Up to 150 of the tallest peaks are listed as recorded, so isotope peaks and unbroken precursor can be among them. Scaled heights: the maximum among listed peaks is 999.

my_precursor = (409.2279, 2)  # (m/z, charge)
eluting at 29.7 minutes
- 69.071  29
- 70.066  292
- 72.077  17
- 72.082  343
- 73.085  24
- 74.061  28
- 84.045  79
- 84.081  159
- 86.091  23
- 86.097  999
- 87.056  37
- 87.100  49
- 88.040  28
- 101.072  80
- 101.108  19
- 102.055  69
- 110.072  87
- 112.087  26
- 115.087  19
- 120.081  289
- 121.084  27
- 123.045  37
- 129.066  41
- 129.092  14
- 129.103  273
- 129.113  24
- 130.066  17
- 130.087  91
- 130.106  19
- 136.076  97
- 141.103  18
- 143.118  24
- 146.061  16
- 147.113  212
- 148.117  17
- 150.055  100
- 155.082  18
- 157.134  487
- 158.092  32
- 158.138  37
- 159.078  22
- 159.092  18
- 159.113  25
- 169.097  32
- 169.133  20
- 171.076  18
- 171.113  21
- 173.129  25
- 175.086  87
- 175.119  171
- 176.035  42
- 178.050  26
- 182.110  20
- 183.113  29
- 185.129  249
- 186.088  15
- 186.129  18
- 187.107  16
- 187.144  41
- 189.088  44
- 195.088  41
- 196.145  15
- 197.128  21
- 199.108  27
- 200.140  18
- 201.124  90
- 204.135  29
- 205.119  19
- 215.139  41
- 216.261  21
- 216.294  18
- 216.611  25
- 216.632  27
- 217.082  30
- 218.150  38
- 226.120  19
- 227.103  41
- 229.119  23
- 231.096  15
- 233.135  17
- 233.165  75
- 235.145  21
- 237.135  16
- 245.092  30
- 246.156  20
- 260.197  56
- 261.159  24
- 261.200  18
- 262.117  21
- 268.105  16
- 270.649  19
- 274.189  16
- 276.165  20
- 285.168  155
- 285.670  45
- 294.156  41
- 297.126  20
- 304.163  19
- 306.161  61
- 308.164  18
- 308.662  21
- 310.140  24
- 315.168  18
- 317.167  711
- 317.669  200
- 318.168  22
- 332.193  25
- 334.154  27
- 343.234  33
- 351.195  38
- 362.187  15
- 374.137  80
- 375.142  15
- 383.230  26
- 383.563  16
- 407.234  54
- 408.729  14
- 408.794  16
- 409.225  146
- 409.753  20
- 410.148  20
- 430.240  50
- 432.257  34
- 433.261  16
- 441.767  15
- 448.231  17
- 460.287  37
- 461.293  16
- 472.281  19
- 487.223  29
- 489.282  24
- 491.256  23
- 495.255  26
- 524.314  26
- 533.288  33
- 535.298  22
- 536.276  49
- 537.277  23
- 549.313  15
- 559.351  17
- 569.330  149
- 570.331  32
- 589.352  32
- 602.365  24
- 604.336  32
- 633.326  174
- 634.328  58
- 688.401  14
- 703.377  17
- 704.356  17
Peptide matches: {"LAPEM(+15.99)LK": 0.99}
Precursor error: -0.3 ppm; Matched intensity: 57%; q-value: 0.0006; Species: Ectocarpus siliculosus
Peak annotations: 147.113: y1 | 260.197: y2 | 407.234: y3 | 536.276: y4 | 633.326: y5 | 317.167: y5²⁺ | 185.129: b2 | 129.103: y1-H2O | 130.087: y1-NH3 | 343.234: y3-CH4SO | 569.330: y5-CH4SO | 285.168: y5-CH4SO²⁺ | 308.164: y5-H2O²⁺ | 157.134: a2 | 409.225: precursor²⁺ | 141.103: int. AP-CO | 169.097: int. AP | 199.108: int. PE-CO | 227.103: int. PE | 374.137: int. PEM(+15.99) | 487.223: int. PEM(+15.99)L | 70.066: immonium P | 84.045: immonium E-H2O | 84.081: immonium K-NH3 | 86.097: immonium L/I | 101.108: immonium K | 102.055: immonium E | 87.100: immonium L/I iso1 | 148.117: y1 iso1 | 158.138: a2 iso1 | 261.200: y2 iso1 | 285.670: y5-CH4SO²⁺ iso1 | 317.669: y5²⁺ iso1 | 318.168: y5²⁺ iso2 | 375.142: int. PEM(+15.99) iso1 | 537.277: y4 iso1 | 570.331: y5-CH4SO iso1 | 634.328: y5 iso1

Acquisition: Derived from Ectocarpus siliculosus. Sample conditions: strain: Ec32; material: histones from isolated nuclei; extract: acid-extracted histones, SDS-PAGE gel band, protease digest. Enzymatic digestion was performed using trypsin. Mass spectrometer: Q Exactive HF-X. Fragmentation method: HCD.